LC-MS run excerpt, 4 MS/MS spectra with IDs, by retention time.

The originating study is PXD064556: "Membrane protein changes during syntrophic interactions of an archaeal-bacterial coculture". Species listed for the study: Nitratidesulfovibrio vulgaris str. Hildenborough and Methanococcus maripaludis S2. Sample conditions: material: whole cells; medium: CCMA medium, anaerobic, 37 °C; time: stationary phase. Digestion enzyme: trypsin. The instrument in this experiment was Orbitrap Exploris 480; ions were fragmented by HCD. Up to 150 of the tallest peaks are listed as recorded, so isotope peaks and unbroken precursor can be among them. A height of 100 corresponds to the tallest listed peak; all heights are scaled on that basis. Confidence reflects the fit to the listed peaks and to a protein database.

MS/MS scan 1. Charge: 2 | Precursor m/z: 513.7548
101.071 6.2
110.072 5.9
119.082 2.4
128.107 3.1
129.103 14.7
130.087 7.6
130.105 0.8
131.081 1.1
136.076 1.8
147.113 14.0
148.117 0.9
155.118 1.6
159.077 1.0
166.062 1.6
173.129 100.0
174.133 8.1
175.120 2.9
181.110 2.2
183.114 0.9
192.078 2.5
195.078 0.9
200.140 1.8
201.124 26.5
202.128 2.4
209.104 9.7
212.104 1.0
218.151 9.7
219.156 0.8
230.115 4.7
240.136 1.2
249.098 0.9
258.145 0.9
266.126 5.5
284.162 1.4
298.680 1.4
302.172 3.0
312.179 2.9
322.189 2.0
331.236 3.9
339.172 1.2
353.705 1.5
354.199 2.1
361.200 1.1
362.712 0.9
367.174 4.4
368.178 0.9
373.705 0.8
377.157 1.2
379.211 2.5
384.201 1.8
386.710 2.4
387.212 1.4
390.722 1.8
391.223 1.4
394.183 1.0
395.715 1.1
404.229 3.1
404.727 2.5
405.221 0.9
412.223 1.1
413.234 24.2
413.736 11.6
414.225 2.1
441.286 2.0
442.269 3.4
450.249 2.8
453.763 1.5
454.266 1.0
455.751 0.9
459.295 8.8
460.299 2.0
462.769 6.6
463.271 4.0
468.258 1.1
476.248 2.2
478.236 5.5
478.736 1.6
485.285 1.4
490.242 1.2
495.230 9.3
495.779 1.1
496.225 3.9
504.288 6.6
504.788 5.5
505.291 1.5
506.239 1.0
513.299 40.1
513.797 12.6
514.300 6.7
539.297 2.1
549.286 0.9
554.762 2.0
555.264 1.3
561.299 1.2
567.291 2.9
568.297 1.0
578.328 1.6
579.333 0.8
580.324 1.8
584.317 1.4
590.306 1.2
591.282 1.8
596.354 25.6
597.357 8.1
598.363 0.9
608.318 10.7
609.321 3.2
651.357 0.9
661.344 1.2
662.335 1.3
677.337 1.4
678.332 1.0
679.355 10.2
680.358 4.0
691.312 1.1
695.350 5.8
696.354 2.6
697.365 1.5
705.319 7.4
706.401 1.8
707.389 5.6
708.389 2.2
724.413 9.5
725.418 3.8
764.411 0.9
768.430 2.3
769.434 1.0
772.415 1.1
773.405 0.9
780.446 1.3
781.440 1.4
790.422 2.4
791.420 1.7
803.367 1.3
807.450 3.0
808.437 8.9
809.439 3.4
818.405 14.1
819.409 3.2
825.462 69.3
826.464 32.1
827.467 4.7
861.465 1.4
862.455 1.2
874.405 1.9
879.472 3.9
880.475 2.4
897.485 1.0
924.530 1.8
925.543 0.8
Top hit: AHLNDATER (90%)
Mods: none | Theoretical neutral mass: 1025.4890 Da | Precursor neutral mass: 1025.495 Da | Residues the ladder does not order: A6-E8
Assigned peaks: y7 818.405 | b2 209.104 | y6 705.319 | Imm-H 110.072 | y8++ 478.236 | y4-NH3++ 230.115 | y7 13C 819.409 | y1 175.120 | y4 476.248 | a2 181.110 | b3 322.189 | y5 591.282 | y8++ 13C 478.736
Looks chimeric with: TVTQHQLAK (2+, m/z 513.29): y1 147.113 | b2 201.124 | y2 218.151 | b3 302.172 | y3 331.236 | y4 459.295 | b5 567.291 | y5 596.354 | b6 695.350 | y6 724.413 | b7 808.437 | y7 825.462 | b8 879.472 | y8 924.530

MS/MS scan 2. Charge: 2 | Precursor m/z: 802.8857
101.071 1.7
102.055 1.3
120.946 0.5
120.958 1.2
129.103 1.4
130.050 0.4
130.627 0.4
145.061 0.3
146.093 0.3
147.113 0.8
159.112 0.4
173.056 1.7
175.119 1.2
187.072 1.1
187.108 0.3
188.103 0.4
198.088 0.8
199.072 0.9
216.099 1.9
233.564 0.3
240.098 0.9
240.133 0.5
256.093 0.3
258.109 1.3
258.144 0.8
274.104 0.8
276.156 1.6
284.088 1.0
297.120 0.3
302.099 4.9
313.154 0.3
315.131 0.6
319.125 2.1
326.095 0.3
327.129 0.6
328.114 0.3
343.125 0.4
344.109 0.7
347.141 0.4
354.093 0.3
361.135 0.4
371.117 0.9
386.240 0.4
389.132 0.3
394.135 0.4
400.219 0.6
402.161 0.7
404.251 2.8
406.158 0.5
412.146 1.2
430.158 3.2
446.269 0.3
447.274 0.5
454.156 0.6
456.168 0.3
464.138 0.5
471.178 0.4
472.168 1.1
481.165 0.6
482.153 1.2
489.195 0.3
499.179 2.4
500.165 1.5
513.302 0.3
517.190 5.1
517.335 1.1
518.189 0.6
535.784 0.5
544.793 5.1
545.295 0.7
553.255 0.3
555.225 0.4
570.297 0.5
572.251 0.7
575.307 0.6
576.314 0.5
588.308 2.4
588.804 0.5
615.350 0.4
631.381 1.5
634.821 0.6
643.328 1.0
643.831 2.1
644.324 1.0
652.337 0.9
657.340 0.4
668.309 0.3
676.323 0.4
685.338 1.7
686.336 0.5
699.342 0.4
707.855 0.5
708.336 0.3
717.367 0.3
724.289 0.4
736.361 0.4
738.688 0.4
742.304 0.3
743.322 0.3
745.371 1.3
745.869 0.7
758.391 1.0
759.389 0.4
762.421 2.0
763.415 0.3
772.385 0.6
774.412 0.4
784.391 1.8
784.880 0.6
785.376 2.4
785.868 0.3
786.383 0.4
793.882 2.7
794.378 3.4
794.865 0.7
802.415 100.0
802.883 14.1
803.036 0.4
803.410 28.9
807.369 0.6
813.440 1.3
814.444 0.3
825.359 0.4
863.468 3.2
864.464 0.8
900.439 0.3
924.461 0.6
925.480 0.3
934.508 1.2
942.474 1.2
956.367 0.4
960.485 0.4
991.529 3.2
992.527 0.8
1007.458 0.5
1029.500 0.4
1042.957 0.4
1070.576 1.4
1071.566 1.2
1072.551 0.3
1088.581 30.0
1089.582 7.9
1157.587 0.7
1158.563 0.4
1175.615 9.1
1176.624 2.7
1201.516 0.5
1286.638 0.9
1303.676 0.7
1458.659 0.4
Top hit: DGEQSPGATMNIKEK (99%)
Mods: none | Theoretical neutral mass: 1603.7512 Da | Precursor neutral mass: 1603.757 Da | Residues the ladder does not order: none
Assigned peaks: y10 1088.581 | precursor++ 802.883 | y11 1175.615 | y10 13C 1089.582 | b5 517.190 | y10++ 544.793 | b3 302.099 | precursor-NH3++ 794.378 | y9 991.529 | b4 430.158 | y7 863.468 | y3 404.251 | precursor-H2O++ 793.882 | y11 13C 1176.624 | y11++ 588.308 | b5-H2O 499.179 | y12-NH3++ 643.831 | y6 762.421 | int QS 216.099 | Imm-Q 101.071 | b2 173.056 | y2 276.156 | y5 631.381 | b5-NH3 500.165 | y10-H2O 1070.576 | y1-H2O 129.103 | Imm-E 102.055 | y14++ 745.371 | int EQ 258.109 | y8 934.508 | b4-H2O 412.146 | y4 517.335 | int GE 187.072 | b3-H2O 284.088 | y12-H2O++ 643.328 | y12++ 652.337 | y12-NH3 1286.638 | int EQ-H2O 240.098 | y9 13C 992.527 | y1 147.113 | a3 274.104 | y2-H2O 258.144 | int QS-H2O 198.088 | y7 13C 864.464 | y12 1303.676 | a4 402.161 | int PGATMN 572.251 | y14++ 13C 745.869 | y10++ 13C 545.295 | int GEQ 315.131 | b5 13C 518.189 | y10-H2O++ 535.784 | y13-H2O++ 707.855 | b12 1201.516 | b8-H2O 724.289 | y3-H2O 386.240 | int QS-CO 188.103 | b14 1458.659 | y14-H2O++ 736.361 | int TMN 347.141 | a5 489.195 | b8 742.304 | a2 145.061 | int GEQ-H2O 297.120 | int QSP 313.154

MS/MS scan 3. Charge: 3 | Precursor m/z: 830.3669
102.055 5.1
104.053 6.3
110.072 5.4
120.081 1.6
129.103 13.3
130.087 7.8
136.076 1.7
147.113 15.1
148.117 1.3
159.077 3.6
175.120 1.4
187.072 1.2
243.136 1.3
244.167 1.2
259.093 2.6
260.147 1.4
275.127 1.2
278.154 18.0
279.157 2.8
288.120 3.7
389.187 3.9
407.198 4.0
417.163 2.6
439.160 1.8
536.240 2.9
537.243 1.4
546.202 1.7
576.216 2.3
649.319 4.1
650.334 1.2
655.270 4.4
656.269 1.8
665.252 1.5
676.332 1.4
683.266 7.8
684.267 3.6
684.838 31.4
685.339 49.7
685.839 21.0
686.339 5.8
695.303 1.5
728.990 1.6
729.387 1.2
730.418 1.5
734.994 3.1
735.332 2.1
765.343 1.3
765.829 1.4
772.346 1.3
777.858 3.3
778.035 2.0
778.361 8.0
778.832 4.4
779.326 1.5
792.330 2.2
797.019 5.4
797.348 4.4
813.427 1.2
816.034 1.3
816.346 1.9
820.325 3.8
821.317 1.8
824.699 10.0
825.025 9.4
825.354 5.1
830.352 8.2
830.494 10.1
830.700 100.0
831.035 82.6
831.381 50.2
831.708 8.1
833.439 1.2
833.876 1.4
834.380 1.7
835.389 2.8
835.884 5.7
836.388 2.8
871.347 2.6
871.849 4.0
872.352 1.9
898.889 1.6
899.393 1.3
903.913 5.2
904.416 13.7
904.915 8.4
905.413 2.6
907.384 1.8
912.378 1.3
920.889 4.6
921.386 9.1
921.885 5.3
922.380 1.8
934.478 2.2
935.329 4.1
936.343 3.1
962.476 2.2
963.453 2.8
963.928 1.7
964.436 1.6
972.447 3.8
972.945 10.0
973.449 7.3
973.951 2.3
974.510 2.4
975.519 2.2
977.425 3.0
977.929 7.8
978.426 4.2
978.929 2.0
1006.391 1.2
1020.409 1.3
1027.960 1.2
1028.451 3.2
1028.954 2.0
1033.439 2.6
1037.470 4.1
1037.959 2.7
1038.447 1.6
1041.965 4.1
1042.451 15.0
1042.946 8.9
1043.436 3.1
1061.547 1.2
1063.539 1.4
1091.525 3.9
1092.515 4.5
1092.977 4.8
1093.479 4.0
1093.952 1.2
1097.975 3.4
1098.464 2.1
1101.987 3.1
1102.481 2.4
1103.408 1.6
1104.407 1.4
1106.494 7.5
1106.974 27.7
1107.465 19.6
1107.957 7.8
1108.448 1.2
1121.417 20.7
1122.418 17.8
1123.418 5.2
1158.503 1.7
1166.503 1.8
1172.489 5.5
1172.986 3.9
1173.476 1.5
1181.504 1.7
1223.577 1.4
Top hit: TGEEEHHDADYRDWVLEEMK (99%)
Mods: none | Theoretical neutral mass: 2488.0601 Da | Precursor neutral mass: 2488.079 Da | Residues the ladder does not order: T1-G2, D8-A9, Y11-D13
Assigned peaks: y10++ 13C 685.339 | y10++ 684.838 | y10++ 13C2 685.839 | b10 1121.417 | y2 278.154 | b10 13C 1122.418 | y1 147.113 | y1-H2O 129.103 | b15++ 13C 921.386 | b6 683.266 | y1-NH3 130.087 | Imm-M 104.053 | y10++ 13C3 686.339 | Imm-H 110.072 | b15++ 13C2 921.885 | y14++ 903.913 | b10 13C2 1123.418 | Imm-E 102.055 | y17-NH3++ 1092.977 | b15++ 920.889 | a6 655.270 | y5 649.319 | y3 407.198 | b14++ 13C 871.849 | y17-NH3++ 13C 1093.479 | y3-H2O 389.187 | b7 820.325 | y15++ 972.447 | b3 288.120 | b2 159.077 | b6 13C 684.267 | y16-NH3++ 1028.451 | b16++ 977.425 | y4 536.240 | y2 13C 279.157 | y13++ 835.389 | b14++ 871.347 | int EE 259.093 | b17-NH3++ 1033.439 | b4 417.163 | y7 934.478 | a7 792.330 | y16-NH3++ 13C 1028.954 | b14++ 13C2 872.352 | a6 13C 656.269 | b15++ 13C3 922.380 | int HDAD 439.160 | Imm-Y 136.076 | b5 546.202 | y15-NH3++ 963.928 | y15-NH3++ 13C 964.436 | b10-H2O 1103.408 | b6-H2O 665.252 | b10-H2O 13C 1104.407 | y4 13C 537.243 | b15-NH3++ 912.378 | int LE 243.136 | y1 13C 148.117 | int HH 275.127 | b9 1006.391 | int GE 187.072 | y16-H2O++ 1027.960

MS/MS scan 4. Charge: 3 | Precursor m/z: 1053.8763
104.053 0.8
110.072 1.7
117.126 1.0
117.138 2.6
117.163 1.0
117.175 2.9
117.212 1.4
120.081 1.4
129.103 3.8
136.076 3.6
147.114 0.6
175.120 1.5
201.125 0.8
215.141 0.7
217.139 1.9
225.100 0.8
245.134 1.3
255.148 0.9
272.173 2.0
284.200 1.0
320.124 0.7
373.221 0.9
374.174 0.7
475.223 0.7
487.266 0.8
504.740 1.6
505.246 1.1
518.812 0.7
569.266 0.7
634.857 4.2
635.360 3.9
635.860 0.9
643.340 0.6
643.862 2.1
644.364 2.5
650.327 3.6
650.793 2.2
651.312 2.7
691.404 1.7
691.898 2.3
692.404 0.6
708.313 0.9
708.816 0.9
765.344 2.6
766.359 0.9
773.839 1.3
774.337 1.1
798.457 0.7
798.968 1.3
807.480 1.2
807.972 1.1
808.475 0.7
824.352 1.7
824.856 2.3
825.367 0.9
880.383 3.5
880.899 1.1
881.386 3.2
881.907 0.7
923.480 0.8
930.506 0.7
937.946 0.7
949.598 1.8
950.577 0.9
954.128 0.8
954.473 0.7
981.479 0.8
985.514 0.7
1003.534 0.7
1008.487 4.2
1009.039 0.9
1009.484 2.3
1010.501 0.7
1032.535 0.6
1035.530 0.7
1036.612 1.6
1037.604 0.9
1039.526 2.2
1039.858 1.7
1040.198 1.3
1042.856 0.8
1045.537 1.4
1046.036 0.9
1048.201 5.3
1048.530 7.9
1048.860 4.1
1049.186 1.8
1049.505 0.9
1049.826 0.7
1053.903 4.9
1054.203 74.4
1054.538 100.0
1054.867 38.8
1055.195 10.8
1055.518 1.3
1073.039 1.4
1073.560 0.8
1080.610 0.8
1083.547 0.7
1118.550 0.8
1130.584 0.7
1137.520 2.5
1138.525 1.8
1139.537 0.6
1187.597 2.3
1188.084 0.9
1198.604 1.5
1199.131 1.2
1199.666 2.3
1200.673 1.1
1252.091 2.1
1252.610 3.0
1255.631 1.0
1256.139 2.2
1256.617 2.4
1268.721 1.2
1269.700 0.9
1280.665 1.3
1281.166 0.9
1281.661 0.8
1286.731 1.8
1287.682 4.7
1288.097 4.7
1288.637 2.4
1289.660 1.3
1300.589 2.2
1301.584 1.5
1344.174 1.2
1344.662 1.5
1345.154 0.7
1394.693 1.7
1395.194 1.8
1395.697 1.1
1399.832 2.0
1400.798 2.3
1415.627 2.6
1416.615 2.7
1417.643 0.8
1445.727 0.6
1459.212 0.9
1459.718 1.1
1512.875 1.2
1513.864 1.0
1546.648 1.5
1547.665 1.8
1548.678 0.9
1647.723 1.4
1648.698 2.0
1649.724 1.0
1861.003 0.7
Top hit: LGLPIRDALSYSLLTMDYEKDDYNTPR (90%)
Mods: none | Theoretical neutral mass: 3158.5594 Da | Precursor neutral mass: 3158.607 Da | Residues the ladder does not order: L1-L3, P4-L9
Assigned peaks: precursor-NH3+++ 13C 1048.530 | precursor-NH3+++ 1048.201 | b12-H2O++ 634.857 | y8 1008.487 | precursor-NH3+++ 13C2 1048.860 | b12-H2O++ 13C 635.360 | y5 650.327 | Imm-Y 136.076 | y7 880.383 | y7 13C 881.386 | y11 1415.627 | y6 765.344 | y9 1137.520 | b12++ 13C 644.364 | b11 1199.666 | b13-NH3++ 691.898 | y8 13C 1009.484 | y13++ 13C 824.856 | y10++ 650.793 | y10 1300.589 | b22++ 13C 1256.139 | b12++ 643.862 | y2 272.173 | precursor-NH3+++ 13C3 1049.186 | b12 1286.731 | y9 13C 1138.525 | b9 949.598 | y13++ 824.352 | b13-H2O++ 691.404 | b10 1036.612 | y8++ 504.740 | y12 1546.648 | y10 13C 1301.584 | y1 175.120 | y13 1647.723 | b15-NH3++ 798.968 | y12++ 773.839 | b12-H2O 1268.721 | b15++ 807.480 | b14 1512.875 | y8++ 13C 505.246 | y12++ 13C 774.337 | b11 13C 1200.673 | y14++ 880.899 | b3 284.200 | b22++ 1255.631 | b12-H2O++ 13C2 635.860 | y2-NH3 255.148 | b12-NH3 1269.700 | y11++ 708.313 | y11++ 13C 708.816 | y3 373.221 | y4 487.266 | Imm-M 104.053 | int LS 201.125 | b15-H2O++ 798.457 | int LT 215.141 | y6-H2O++ 374.174 | b10++ 518.812 | b17++ 930.506 | b18-NH3++ 1003.534 | y9++ 569.266 | b13-NH3++ 13C 692.404 | y9 13C2 1139.537